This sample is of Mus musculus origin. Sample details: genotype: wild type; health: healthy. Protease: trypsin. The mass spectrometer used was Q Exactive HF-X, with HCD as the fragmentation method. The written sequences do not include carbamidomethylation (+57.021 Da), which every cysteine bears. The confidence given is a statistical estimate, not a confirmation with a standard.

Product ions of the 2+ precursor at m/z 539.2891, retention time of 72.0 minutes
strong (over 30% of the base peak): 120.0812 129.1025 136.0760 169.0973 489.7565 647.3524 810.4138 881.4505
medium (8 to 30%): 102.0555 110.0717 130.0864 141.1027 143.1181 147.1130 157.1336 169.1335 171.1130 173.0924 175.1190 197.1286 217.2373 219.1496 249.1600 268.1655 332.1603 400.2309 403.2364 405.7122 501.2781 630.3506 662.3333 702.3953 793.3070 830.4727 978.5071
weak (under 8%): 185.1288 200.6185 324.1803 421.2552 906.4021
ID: VPAYPEVFR
ID confidence: very high, 99%
Mods: none
Elemental formula: C52H76N12O13
Calculated mass: 1076.5655 Da
Explained intensity: 65%
Bonds covered: 6 of 8
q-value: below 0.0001
Protein match: Pleckstrin homology domain-containing family A member 6 (Plekha6, Q7TQG1)
Location: 583-591
Species: Mus musculus
Precursor neutral mass: 1076.564 Da
Residues whose order the peaks leave open: P5-E6, V7-F8
Labelled peaks: 647.3524 = y5; 120.0812 = imm F; 881.4505 = y7; 169.0973 = int(PA); 489.7565 = y8 2+; 136.0760 = imm Y; 810.4138 = y6; 332.1603 = int(PAY); 141.1027 = int(PA-CO); 175.1190 = y1; 197.1286 = b2; 978.5071 = y8; 169.1335 = a2; 102.0555 = imm E; 268.1655 = b3; 405.7122 = y6 2+; 324.1803 = y5 2+; 421.2552 = y3